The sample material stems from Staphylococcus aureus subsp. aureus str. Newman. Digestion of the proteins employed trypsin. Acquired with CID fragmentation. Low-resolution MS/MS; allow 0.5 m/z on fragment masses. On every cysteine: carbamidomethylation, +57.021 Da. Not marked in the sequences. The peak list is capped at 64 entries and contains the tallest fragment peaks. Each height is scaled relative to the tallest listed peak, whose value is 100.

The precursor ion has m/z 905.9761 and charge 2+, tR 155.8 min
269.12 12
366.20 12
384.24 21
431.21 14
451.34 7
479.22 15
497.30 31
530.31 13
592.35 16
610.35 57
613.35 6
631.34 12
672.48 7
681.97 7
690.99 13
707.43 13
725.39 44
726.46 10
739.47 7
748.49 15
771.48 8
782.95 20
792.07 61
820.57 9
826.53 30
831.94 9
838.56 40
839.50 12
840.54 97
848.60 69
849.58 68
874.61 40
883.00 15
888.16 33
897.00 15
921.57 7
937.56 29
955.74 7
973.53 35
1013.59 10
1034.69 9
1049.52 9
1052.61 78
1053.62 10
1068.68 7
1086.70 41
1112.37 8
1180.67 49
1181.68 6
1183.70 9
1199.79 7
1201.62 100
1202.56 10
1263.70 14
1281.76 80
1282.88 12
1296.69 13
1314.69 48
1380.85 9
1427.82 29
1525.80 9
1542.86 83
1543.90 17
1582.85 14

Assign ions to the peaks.
y2 +HL at 269.12 | y3 +D at 384.24 | y4 +L at 497.30 | y5 +I at 610.35 | y6 +D at 725.39 | y7 +I at 838.56 | y8 +V at 937.56 | y9 +D at 1052.61 | y10 +K at 1180.67 | y11 +T at 1281.76 | y12 +V at 1380.85 | y12^2 at 690.99 | y13^2 +D at 748.49 | y14 +S at 1582.85 | y14^2 at 792.07 | y15^2 +I at 848.60 | b4 at 431.21 | b5 +V at 530.31 | b6 +T at 631.34 | b8 +KD at 874.61 | b9 +V at 973.53 | b10 +I at 1086.70 | b11 +D at 1201.62 | b12 +I at 1314.69 | b13 +L at 1427.82 | b14 +D at 1542.86 | b15^2 +H at 840.54 | y3-18 at 366.20 | y4-18 at 479.22 | y5-18 at 592.35 | y6-18 at 707.43 | y7-18 at 820.57 | y9-18 at 1034.69 | y11-18 at 1263.70 | y12-18^2 at 681.97 | y13-18^2 at 739.47 | y14-18^2 at 782.95 | b6-18 at 613.35 | b10-18 at 1068.68 | b11-18 at 1183.70 | b12-18 at 1296.69 | b14-17 at 1525.80 | p-18^2 at 897.00 | y6 iso1 at 726.46 | y7 iso1 at 839.50 | y9 iso1 at 1053.62 | y10 iso1 at 1181.68 | b11 iso1 at 1202.56 | y11 iso1 at 1282.88 | b14 iso1 at 1543.90

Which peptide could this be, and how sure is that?
DISDVTKDVIDILDHL (0.99)

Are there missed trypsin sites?
The enzyme failed to cut after K7, giving a count of 1.

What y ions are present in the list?
y2, y3, y4, y5, y6, y7, y8, y9, y10, y11, y12, y13, y14 and y15.